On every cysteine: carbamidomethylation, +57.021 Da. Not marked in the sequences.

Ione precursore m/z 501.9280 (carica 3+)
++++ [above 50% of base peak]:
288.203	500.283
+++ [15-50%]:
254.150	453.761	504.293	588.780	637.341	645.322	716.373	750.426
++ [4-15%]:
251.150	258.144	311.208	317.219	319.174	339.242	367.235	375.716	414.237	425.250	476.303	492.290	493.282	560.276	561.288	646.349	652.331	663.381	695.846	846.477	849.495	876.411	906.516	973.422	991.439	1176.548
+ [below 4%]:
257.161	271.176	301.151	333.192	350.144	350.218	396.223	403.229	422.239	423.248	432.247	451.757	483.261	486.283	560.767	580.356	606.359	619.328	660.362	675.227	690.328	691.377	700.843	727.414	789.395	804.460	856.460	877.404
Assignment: LTIGKDWEEDIGK
P(correct): 99%
PTMs: none | Formula: C67H106N16O23 | Share of listed intensity explained: 20% | Bond coverage: 9 of 12 | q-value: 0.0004 | Species: Myxococcus xanthus | Termini: one end was not made by the enzyme | Residues whose order the peaks leave open: G4-K5, I11-K13
Annotated peaks: 301.151 [int(GKD)] | 317.219 [y3] | 367.235 [b4-H2O] | 414.237 [y4-H2O] | 432.247 [y4] | 561.288 [y5] | 588.780 [y10++] | 645.322 [y11++] | 690.328 [y6] | 695.846 [y12++] | 876.411 [y7] | 973.422 [y8-H2O] | 991.439 [y8] | 1176.548 [y10]

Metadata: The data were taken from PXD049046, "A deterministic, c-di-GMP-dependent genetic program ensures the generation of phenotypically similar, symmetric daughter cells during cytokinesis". Biological source: Myxococcus xanthus. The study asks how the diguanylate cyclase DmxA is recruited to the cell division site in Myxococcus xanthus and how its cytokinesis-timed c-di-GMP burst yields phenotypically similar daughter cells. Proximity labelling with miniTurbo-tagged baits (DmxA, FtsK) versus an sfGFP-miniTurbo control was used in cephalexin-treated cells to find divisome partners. Digest: trypsin. Setup: Orbitrap Exploris 480, HCD.